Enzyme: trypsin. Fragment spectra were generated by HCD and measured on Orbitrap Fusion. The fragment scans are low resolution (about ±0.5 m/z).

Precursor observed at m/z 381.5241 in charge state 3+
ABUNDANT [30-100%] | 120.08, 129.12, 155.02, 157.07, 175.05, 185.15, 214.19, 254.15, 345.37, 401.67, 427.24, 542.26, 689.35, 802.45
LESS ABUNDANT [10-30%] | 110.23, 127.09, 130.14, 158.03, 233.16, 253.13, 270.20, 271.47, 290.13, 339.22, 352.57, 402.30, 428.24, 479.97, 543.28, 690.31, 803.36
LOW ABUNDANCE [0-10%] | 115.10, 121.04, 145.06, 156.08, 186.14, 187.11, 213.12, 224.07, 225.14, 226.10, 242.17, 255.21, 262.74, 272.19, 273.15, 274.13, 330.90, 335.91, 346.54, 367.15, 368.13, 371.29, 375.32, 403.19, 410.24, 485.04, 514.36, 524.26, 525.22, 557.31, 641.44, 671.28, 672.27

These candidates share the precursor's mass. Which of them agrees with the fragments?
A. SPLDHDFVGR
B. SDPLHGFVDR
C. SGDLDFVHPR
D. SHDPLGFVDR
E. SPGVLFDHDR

SPGVLFDHDR, listed as E. b and y ions matched: 5 for A, 4 for B, 4 for C, 7 for D and 14 for E.

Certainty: 99%
What each peak is: H immonium (110.23); F immonium (120.08); a2 or y1-H2O (157.07); y1 (175.05); b2 (185.15); a3 (214.19); b3-H2O (224.07); b3 (242.17); y2 (290.13); y5++ (345.37); y9+++ (352.57); y6++ (401.67); y3-NH3 (410.24); y3 (427.24); y3 isotope (428.24); y8++ (479.97); y4-H2O (524.26); y4-NH3 (525.22); y4 (542.26); y4 isotope (543.28); y5-H2O (671.28); y5 (689.35); y5 isotope (690.31); y6 (802.45); y6 isotope (803.36)